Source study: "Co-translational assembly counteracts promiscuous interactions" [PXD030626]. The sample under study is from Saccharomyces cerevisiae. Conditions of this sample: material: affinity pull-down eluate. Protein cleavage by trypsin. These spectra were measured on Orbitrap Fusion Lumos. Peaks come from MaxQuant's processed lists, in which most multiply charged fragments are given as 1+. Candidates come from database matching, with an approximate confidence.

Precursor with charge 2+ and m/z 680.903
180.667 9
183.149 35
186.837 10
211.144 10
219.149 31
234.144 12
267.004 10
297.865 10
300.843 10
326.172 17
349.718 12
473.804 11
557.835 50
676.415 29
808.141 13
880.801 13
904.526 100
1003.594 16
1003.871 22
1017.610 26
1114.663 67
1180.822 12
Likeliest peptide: FVPIDIFQIIR (good)
Calculated monoisotopic mass: 1359.7915 Da
Matched intensity: 70%
Cleavages seen: 4 of 10
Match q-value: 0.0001
From protein: Regulatory protein SIR3 (SIR3, P06701)
Protein's organism: Saccharomyces cerevisiae
Order not fixed by the main ion series: F1-V2, D5-I6, F7-R11
Fragment ions: 676.42 -> y5; 904.53 -> y7; 1017.61 -> y8; 1114.66 -> y9; 557.84 -> y9++; 219.15 -> a2; 183.15 -> internal-PI-CO; 211.14 -> internal-PI; 326.17 -> internal-PID